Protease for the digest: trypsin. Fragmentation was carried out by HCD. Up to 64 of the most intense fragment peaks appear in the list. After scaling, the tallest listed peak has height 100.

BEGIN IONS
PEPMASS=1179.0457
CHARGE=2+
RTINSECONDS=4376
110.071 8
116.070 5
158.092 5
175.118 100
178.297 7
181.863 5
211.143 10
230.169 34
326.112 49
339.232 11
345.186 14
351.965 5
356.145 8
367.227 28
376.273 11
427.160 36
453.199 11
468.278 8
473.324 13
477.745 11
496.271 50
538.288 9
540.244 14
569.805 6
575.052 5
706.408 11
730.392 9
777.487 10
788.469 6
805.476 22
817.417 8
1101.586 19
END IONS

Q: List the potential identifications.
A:
  [TMT6plex]-HEPLVLFC[Carbamidomethyl]ESC[Carbamidomethyl]DTLTC[Trioxidation]R [high, 90%]

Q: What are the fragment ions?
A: 175.118 y1; 326.112 y2; 427.160 y3; 540.244 y4; 367.227 b1; 496.271 b2; 706.408 b4; 805.476 b5; 158.092 y1-17; 339.232 a1; 468.278 a2; 211.143 internal PL; 730.392 internal PLVLFC[Carbamidomethyl]; 110.071 Imm-H; 230.169 intact tag

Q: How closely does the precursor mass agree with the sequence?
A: Compared with the calculated m/z (1179.0423), the error amounts to +2.9 ppm.